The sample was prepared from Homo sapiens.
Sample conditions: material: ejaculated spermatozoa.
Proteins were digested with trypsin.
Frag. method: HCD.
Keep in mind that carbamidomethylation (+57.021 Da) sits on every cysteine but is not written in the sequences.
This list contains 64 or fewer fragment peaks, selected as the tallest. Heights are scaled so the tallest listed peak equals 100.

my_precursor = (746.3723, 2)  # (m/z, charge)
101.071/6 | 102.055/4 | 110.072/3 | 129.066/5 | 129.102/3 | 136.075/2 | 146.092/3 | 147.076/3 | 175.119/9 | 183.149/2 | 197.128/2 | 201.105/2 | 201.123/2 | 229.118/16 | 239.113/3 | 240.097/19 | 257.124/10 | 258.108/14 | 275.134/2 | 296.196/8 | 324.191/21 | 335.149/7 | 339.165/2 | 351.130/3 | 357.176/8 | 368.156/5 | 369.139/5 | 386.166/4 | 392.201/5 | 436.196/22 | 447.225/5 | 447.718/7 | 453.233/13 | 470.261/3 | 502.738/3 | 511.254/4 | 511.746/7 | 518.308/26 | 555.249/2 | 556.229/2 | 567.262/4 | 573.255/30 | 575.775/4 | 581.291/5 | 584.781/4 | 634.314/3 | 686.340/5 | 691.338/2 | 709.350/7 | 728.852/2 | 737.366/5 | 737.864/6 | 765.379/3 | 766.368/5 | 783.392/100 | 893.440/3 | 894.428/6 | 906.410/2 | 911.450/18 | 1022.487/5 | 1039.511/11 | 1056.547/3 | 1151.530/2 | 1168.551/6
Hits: {"[Gln->pyro-Glu]-QLVEQQPIHTCR": "confident, 99%"}
Protein match: Radial spoke head protein 6 homolog A (RSPH6A, Q9H0K4) | Protein positions: 332-343 | Protein's organism: Homo sapiens | Residues the ladder does not order: Q1-L2
Fragment assignments: 175.119 = y1 | 335.149 = y2 | 436.196 = y3 | 573.255 = y4 | 686.340 = y5 | 783.392 = y6 | 392.201 = y6^2 | 911.450 = y7 | 1039.511 = y8 | 1168.551 = y9 | 584.781 = y9^2 | 634.314 = y10^2 | 324.191 = b3 | 453.233 = b4 | 581.291 = b5 | 709.350 = b6 | 1056.547 = b9 | 555.249 = y4-18 | 556.229 = y4-17 | 765.379 = y6-18 | 766.368 = y6-17 | 893.440 = y7-18 | 894.428 = y7-17 | 447.225 = y7-18^2 | 447.718 = y7-17^2 | 1022.487 = y8-17 | 511.254 = y8-18^2 | 511.746 = y8-17^2 | 1151.530 = y9-17 | 575.775 = y9-18^2 | 691.338 = b6-18 | 197.128 = a2 | 296.196 = a3 | 737.366 = prec-18^2 | 737.864 = prec-17^2 | 201.123 = int(VE-28) | 229.118 = int(VE) | 239.113 = int(HT) | 240.097 = int(EQ-18) | 257.124 = int(QQ) | 258.108 = int(EQ) | 339.165 = int(VEQ-18) | 357.176 = int(VEQ) | 368.156 = int(EQQ-18) | 386.166 = int(EQQ) | 470.261 = int(LVEQ) | 101.071 = imm Q | 102.055 = imm E | 110.072 = imm H